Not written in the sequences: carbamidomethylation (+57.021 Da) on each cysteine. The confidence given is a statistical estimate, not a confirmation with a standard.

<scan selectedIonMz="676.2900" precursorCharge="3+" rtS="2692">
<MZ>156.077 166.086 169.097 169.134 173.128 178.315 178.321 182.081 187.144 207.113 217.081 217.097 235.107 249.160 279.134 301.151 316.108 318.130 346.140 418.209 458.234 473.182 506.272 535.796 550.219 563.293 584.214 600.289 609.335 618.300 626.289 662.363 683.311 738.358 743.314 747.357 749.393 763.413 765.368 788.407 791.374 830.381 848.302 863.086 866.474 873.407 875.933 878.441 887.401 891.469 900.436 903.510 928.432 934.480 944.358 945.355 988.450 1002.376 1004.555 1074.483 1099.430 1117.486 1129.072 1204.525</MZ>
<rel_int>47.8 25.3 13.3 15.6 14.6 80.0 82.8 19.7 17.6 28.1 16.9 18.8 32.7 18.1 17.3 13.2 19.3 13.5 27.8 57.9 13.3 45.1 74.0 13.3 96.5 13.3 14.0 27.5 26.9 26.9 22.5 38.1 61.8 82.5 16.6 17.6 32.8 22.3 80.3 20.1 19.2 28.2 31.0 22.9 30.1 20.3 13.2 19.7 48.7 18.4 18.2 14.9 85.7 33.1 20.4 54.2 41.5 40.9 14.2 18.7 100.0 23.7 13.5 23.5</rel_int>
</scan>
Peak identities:
| m/z | ion |
|---|---|
| 156.077 | y1 |
| 316.108 | y2 |
| 473.182 | y8²⁺ |
| 550.219 | y10²⁺ |
| 584.214 | internal-PGPGCD |
| 600.289 | b6-H2O |
| 618.300 | b6 |
| 747.357 | b7-H2O |
| 765.368 | b7 |
| 848.302 | y7 |
| 900.436 | a8 |
| 928.432 | b8 |
| 945.355 | y8 |
| 1002.376 | y9 |
| 1099.430 | y10 |
First choice: HPPGQTFYPGPGCDSLCH (confidence 0.90)
PTMs: only the fixed ones | Molecular formula: C88H123N25O27S2 | Calculated mass: 2025.8462 Da | Error: +1.0 ppm | Share of listed intensity explained: 34% | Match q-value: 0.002 | Source protein: IgGFc-binding protein (FCGBP, Q9Y6R7) | Protein's organism: Homo sapiens | Residues the ladder does not order: H1-T6, G12-L16

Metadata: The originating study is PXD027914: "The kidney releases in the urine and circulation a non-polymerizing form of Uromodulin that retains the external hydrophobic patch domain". The biological material was derived from Homo sapiens. Sample details: method: Orbitrap Fusion Lumos, chymotrypsin digest, EThcD. Enzyme: chymotrypsin. How were the ions fragmented? By HCD.